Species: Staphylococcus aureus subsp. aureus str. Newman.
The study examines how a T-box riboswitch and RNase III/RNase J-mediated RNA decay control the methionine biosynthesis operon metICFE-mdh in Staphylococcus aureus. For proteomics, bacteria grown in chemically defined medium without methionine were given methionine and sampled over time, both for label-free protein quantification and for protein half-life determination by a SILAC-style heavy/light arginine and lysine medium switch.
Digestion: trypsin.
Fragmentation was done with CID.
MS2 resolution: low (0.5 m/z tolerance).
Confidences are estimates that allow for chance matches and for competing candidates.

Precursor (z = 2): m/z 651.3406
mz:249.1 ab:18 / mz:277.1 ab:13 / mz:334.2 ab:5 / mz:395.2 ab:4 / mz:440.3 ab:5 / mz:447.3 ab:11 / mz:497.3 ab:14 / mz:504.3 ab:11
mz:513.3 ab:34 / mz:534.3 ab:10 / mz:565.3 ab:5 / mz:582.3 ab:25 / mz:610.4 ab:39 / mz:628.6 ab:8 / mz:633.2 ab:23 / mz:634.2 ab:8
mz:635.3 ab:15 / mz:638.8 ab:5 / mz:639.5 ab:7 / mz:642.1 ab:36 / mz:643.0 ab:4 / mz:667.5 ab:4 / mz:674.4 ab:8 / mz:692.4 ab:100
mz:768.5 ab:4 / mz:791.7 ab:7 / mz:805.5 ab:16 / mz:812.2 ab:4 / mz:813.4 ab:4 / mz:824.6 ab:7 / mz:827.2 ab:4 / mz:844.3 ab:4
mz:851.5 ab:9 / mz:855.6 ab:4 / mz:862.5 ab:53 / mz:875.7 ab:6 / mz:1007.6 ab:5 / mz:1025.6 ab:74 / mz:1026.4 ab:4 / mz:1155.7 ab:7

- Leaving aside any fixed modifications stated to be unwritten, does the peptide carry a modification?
  No, there is none to report.

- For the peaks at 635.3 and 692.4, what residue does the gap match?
  The step is 57.1; glycine (G) has residue mass 57.0 and matches it.

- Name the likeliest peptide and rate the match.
  YIYGIGTSTAQK (0.99)

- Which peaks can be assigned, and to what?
    692.4 y(7)
  1025.6 y(10)
  862.5 y(9)
  610.4 b(5)
  642.1 precursor-H2O²⁺
  513.3 y(10)²⁺
  582.3 a(5)
  249.1 a(2)
  805.5 y(8)
  635.3 y(6)
  497.3 b(4)
  277.1 b(2)
  447.3 y(4)
  504.3 y(10)-H2O²⁺
  534.3 y(5)
  674.4 y(7)-H2O
  639.5 a(6)
  1155.7 b(11)
  1007.6 y(10)-H2O
  440.3 b(3)
  768.5 b(7)
  667.5 b(6)
  855.6 b(8)
  1026.4 y(10) M+1

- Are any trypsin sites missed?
  There are none.